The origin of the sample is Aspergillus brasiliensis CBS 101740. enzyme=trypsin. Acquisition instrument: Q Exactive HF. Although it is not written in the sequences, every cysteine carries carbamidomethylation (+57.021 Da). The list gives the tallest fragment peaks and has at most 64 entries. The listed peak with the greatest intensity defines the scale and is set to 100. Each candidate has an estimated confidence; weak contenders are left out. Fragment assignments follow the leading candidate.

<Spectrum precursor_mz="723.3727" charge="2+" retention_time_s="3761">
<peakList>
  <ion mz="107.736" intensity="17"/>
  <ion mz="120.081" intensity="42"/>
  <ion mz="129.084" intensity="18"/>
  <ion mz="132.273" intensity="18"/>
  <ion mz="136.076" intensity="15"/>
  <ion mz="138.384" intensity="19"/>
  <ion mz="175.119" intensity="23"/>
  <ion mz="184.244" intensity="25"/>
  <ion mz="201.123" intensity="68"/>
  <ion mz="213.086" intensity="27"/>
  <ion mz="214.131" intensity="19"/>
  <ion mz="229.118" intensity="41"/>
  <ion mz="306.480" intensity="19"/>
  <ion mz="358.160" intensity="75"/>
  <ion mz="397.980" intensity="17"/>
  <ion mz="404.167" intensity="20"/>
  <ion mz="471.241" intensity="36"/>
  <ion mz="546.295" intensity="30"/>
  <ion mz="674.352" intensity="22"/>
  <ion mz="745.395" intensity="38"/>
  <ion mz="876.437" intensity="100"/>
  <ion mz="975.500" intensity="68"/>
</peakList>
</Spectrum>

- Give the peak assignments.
  - 175.119: y1
- 546.295: y5
- 674.352: y6
- 745.395: y7
- 876.437: y8
- 975.500: y9
- 229.118: b2
- 358.160: b3
- 471.241: b4
- 201.123: a2

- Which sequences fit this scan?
  #1 DIELVMAQANVSR	near certain